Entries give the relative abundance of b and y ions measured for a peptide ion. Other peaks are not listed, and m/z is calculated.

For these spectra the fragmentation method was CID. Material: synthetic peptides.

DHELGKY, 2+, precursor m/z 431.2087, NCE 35
182.081 52 y1
253.093 100 b2
310.176 9 y2
340.672 20 b6^2
367.198 22 y3
373.695 89 y6^2
382.136 51 b3
480.282 39 y4
495.220 32 b4
552.241 55 b5
609.324 79 y5
680.336 53 b6

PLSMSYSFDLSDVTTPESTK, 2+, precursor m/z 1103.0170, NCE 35
335.193 8 y3
429.217 4 b4
464.235 2 y4
516.249 5 b5
532.759 1 y10^2
561.288 100 y5
589.301 2 y11^2
646.814 2 y12^2
662.336 37 y6
679.312 8 b6
720.349 2 y13^2
763.383 61 y7
766.344 4 b7
845.396 4 y15^2
862.452 38 y8
888.912 4 y16^2
913.412 11 b8
954.433 2 y17^2
977.479 38 y9
997.949 8 y18^2
1028.439 39 b9
1054.491 8 y19^2
1064.511 80 y10
1141.523 14 b10
1177.595 44 y11
1228.555 10 b11
1292.622 62 y12
1343.582 40 b12
1439.690 41 y13
1442.651 26 b13
1526.722 72 y14
1543.698 15 b14
1644.746 31 b15
1689.785 24 y15
1741.799 2 b16
1776.817 22 y16
1870.842 4 b17
1907.858 5 y17
1957.874 1 b18
1994.890 4 y18

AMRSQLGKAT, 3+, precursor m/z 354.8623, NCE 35
120.066 4 y1
180.097 1 b3^2
188.613 1 y4^2
203.085 12 b2
223.613 2 b4^2
245.155 14 y5^2
287.642 35 b5^2
309.184 10 y6^2
319.198 3 y3
344.184 47 b6^2
359.186 2 b3
372.695 3 b7^2
376.219 88 y4
430.751 100 y8^2
436.742 3 b8^2
446.218 3 b4
472.261 22 b9^2
489.303 50 y5
496.271 74 y9^2
574.277 18 b5

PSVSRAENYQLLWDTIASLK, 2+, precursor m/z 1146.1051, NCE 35
347.229 6 y3
371.193 2 b4
418.266 18 y4
527.294 8 b5
531.350 9 y5
566.773 8 b10^2
580.340 2 y10^2
598.331 7 b6
623.315 15 b11^2
632.398 53 y6
644.369 4 y11^2
679.857 14 b12^2
725.901 3 y12^2
727.373 29 b7
747.425 27 y7
772.896 10 b13^2
782.922 4 y13^2
830.410 15 b14^2
841.416 18 b8
847.443 2 y14^2
880.934 21 b15^2
882.962 5 y15^2
933.504 49 y8
937.476 6 b16^2
961.013 5 y16^2
972.994 9 b17^2
1004.480 31 b9
1016.510 14 b18^2
1046.588 32 y9
1054.063 13 y18^2
1073.052 10 b19^2
1097.579 7 y19^2
1132.538 39 b10
1159.672 10 y10
1245.622 67 b11
1287.731 11 y11
1358.706 100 b12
1450.794 9 y12
1544.786 53 b13
1564.837 20 y13
1659.812 80 b14
1693.880 2 y14
1760.860 7 b15
1764.917 6 y15
1873.944 23 b16
1921.018 1 y16
1944.981 21 b17

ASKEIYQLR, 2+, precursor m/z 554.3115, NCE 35
175.119 5 y1
287.171 10 b3
288.203 9 y2
416.262 47 y3
467.256 2 b8^2
475.277 100 y7^2
518.793 23 y8^2
529.298 28 b5
579.325 87 y4
692.409 88 y5
820.420 4 b7
821.452 100 y6
933.504 8 b8
949.547 5 y7

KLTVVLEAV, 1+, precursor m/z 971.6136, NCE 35
442.302 4 b4
541.371 17 b5
654.455 26 b6
783.497 60 b7
854.535 100 b8

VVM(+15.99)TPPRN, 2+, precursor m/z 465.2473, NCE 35
199.144 19 b2
242.137 1 y4^2
289.162 2 y2
346.180 47 b3
366.179 100 y6^2
386.215 9 y3
399.221 13 b7^2
415.713 24 y7^2
447.227 74 b4
483.267 93 y4
544.280 6 b5
584.315 87 y5
641.333 3 b6
731.350 46 y6
797.434 2 b7

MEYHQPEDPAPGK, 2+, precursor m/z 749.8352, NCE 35
301.187 37 y3
372.224 1 y4
458.187 1 b7^2
469.277 70 y5
538.262 5 y10^2
561.213 10 b4
584.304 5 y6
619.794 21 y11^2
676.782 6 b12^2
684.315 8 y12^2
689.271 54 b5
713.346 2 y7
810.399 56 y8
915.367 4 b7
938.458 8 y9
1030.393 100 b8
1075.517 3 y10
1198.483 25 b10
1238.580 2 y11

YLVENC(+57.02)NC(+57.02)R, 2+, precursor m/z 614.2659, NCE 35
277.155 34 b2
335.150 5 y2
362.137 2 y5^2
376.223 11 b3
426.658 3 y6^2
449.193 11 y3
476.192 47 y7^2
505.266 12 b4
532.734 3 y8^2
609.223 7 y4
723.266 50 y5
779.339 3 b6
852.309 63 y6
893.382 2 b7
951.377 100 y7
1053.413 1 b8

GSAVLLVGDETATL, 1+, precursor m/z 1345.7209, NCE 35
541.334 12 b6
640.403 27 b7
697.424 5 b8
706.325 11 y7
805.394 22 y8
812.451 20 b9
918.478 19 y9
941.494 30 b10
1031.562 9 y10
1042.542 56 b11
1113.579 83 b12
1130.630 8 y11
1201.667 3 y12
1214.626 100 b13
1288.699 9 y13

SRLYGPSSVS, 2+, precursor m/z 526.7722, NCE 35
205.118 5 y2
244.140 3 b2
357.224 5 b3
424.717 13 b8^2
474.251 100 b9^2
476.235 6 y5
520.288 15 b4
533.257 3 y6
577.309 6 b5
696.320 3 y7
761.394 5 b7
809.404 3 y8
848.426 15 b8
947.495 5 b9

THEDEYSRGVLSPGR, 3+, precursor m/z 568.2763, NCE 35
239.114 12 b2
368.156 4 b3
416.225 2 y4
464.770 2 y9^2
483.183 3 b4
509.715 2 b8^2
529.309 6 y5
538.226 3 b9^2
546.301 9 y10^2
587.760 4 b10^2
610.823 14 y11^2
612.226 5 b5
644.302 2 b11^2
668.336 8 y12^2
685.399 2 y7
687.818 1 b12^2
732.857 100 y13^2
764.855 1 b14^2

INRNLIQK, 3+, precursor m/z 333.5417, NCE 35
147.113 2 y1
194.631 2 y3^2
228.134 2 b2
249.643 2 b4^2
251.173 3 y4^2
275.171 8 y2
306.185 8 b5^2
362.727 3 b6^2
386.245 16 y6^2
388.255 22 y3
426.756 3 b7^2
443.267 100 y7^2
498.278 6 b4
501.340 2 y4
611.362 4 b5

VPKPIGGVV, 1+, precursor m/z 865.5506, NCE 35
325.223 12 b3
331.198 1 y4
422.276 2 b4
444.282 1 y5
535.360 20 b5
541.334 100 y6
592.382 13 b6
649.403 33 b7
669.429 78 y7
748.472 97 b8
766.482 33 y8